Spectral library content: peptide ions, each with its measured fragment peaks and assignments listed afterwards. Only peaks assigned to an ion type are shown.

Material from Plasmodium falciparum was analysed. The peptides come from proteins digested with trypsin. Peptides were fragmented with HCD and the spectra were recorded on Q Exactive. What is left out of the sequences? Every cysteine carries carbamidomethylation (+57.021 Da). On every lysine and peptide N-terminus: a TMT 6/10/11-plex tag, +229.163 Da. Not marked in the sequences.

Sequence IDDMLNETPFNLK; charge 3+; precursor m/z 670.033
* [120.081] 219 = Imm-F
* [217.134] 329 = internal PF-CO
* [226.082] 119 = internal NE-H2O
* [228.134] 62 = internal LN
* [230.170] 634 = whole tag
* [244.093] 96 = internal NE
* [245.129] 132 = internal PF
* [262.119] 43 = internal FN
* [315.260] 68 = a1
* [343.255] 119 = b1
* [359.171] 144 = internal PFN
* [376.276] 576 = y1
* [458.282] 160 = b2
* [489.360] 249 = y2
* [573.309] 1000 = b3
* [586.377] 72 = y3-NH3
* [603.403] 380 = y3
* [676.354] 62 = a4
* [704.349] 698 = b4
* [733.446] 42 = y4-NH3
* [750.472] 208 = y4
* [789.438] 112 = a5
* [817.433] 313 = b5
* [847.525] 296 = y5
* [903.482] 52 = a6
* [931.477] 224 = b6
* [1032.522] 43 = a7
* [1060.518] 85 = b7
Reliability: 0.99

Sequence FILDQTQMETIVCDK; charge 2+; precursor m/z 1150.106
* [230.114] 38 = internal QT
* [230.170] 1000 = whole tag
* [244.093] 25 = internal DQ
* [349.244] 204 = a1
* [376.276] 470 = y1
* [377.239] 611 = b1
* [462.328] 140 = a2
* [490.323] 326 = b2
* [491.303] 84 = y2
* [603.407] 130 = b3
* [651.334] 193 = y3
* [718.434] 453 = b4
* [750.402] 167 = y4
* [818.497] 48 = a5
* [846.492] 99 = b5
* [863.485] 47 = y5
* [919.544] 29 = a6
* [929.529] 32 = b6-H2O
* [947.540] 55 = b6
* [964.528] 49 = y6
* [1047.602] 32 = a7
* [1075.604] 61 = b7
* [1093.576] 28 = y7
* [1206.637] 25 = b8
* [1224.620] 34 = y8
* [1335.683] 37 = b9
Reliability: 0.99

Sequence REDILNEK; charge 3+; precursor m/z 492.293
* [193.640] 62 = b1++
* [230.170] 265 = whole tag
* [258.161] 71 = b2++
* [315.674] 1000 = b3++
* [372.215] 36 = b4++
* [376.276] 204 = y1
* [428.758] 26 = b5++
* [485.780] 39 = b6++
* [487.308] 37 = y2-H2O
* [498.288] 40 = b2-NH3
* [505.319] 126 = y2
* [613.315] 294 = b3-NH3
* [619.362] 185 = y3
* [630.342] 129 = b3
* [726.399] 80 = b4-NH3
* [732.446] 56 = y4
* [743.424] 31 = b4
* [828.514] 19 = a5
* [845.529] 39 = y5
* [856.510] 20 = b5
* [970.552] 21 = b6
Reliability: 0.99

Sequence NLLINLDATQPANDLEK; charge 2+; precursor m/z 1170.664
* [228.134] 58 = internal IN
* [230.170] 771 = whole tag
* [283.140] 34 = internal PAN
* [316.218] 125 = a1
* [343.161] 44 = internal NLD
* [344.213] 812 = b1
* [376.276] 407 = y1
* [398.167] 125 = internal PAND
* [429.302] 430 = a2
* [457.297] 997 = b2
* [505.318] 185 = y2
* [511.252] 32 = internal PANDL
* [542.386] 137 = a3
* [553.355] 43 = b3-NH3
* [570.381] 1000 = b3
* [618.403] 346 = y3
* [655.471] 58 = a4
* [683.465] 339 = b4
* [733.430] 97 = y4
* [769.514] 35 = a5
* [797.508] 240 = b5
* [847.473] 83 = y5
* [910.592] 59 = b6
* [1008.594] 47 = b7-NH3
* [1015.562] 408 = y7
* [1025.619] 192 = b7
* [1096.657] 58 = b8
* [1126.594] 45 = y8-NH3
* [1197.706] 39 = b9
* [1315.705] 51 = y10
* [1325.762] 32 = b10
Reliability: 0.99